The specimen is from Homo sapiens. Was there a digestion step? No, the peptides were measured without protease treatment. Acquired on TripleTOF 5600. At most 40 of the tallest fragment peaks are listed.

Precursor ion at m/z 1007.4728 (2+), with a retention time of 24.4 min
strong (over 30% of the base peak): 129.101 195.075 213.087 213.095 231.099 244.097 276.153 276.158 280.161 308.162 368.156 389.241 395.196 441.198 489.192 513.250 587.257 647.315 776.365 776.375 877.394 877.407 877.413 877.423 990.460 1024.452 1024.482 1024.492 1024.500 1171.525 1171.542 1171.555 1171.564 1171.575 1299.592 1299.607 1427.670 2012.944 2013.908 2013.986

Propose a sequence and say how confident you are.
{"ETLDQQQFFTEEELKE": "very high, 99%"}

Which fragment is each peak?
b2-H2O 213.087
b2 231.099
y2 276.153
y3 389.241
b4-H2O 441.198
b5 587.257
y5 647.315
y6 776.365
y7 877.413
b8 990.460
y8 1024.482
y9 1171.555
y10 1299.607
y11 1427.670

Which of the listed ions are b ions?
b2, b5 and b8.

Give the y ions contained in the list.
y2, y3, y5, y6, y7, y8, y9, y10 and y11.

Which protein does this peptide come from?
Nucleobindin-2 (NUCB2, P80303), residues 334 to 349.

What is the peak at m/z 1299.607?
The peak at m/z 1299.607 belongs to y10, i.e. the last 10 residues (QFFTEEELKE), charge 1+.